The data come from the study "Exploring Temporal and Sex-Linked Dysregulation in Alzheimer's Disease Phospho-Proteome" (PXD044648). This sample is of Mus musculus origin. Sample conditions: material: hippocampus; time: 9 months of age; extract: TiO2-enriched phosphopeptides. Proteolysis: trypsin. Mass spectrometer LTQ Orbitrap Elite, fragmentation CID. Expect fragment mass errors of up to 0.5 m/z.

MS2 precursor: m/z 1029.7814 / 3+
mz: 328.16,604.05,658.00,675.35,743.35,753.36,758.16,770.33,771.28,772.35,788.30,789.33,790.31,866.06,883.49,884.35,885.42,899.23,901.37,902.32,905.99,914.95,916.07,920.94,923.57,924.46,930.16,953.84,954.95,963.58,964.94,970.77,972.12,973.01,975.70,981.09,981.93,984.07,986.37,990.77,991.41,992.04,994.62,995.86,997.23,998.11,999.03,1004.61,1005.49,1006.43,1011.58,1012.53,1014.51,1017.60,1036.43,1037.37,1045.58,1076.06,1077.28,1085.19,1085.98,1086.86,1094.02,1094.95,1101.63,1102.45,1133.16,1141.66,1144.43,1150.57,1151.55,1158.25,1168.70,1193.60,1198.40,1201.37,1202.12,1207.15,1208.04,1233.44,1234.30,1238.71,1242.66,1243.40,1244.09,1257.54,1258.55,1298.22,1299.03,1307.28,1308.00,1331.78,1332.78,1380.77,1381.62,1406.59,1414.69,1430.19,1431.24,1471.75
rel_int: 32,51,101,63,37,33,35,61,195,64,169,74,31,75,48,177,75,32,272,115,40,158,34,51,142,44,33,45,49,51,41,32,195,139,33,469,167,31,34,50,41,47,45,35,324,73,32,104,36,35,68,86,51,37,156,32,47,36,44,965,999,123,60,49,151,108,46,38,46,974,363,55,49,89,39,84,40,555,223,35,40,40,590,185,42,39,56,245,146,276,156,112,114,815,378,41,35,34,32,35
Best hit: GGNVFEALIQDDS[Phospho]EEEEEEEENRVLK
Match confidence: 0.90
Alternatives: none close
Formula: C125H196N33O56P | Share of listed intensity explained: 49% | Bonds covered: 12 of 25 | Neutral mass: 3086.322 Da | Stretches of unproven order: G1-N3, Q10-D11, S13-E17, E19-V24, L25-K26
Peak assignments: 328.16: b4; 675.35: b7; 771.28: b8-NH3; 772.35: b8-NH3 iso1; 788.30: b8; 789.33: b8 iso1; 883.49: b9-H2O; 884.35: b9-NH3; 885.42: b9-NH3 iso1; 901.37: b9; 902.32: b9 iso1; 914.95: y14++; 972.12: b17++; 981.09: y16-H3PO4++; 997.23: p-H3PO4+++; 1011.58: b10-H2O; 1012.53: b10-NH3; 1036.43: b18++; 1094.02: y17++; 1144.43: b11; 1150.57: y18++; 1158.25: y19-H3PO4++; 1193.60: y20-H3PO4++; 1207.15: y19++; 1242.66: y20++; 1298.22: y21-H2O++; 1307.28: y21++; 1331.78: y22-H3PO4++; 1380.77: y22++; 1414.69: b24++; 1430.19: y23++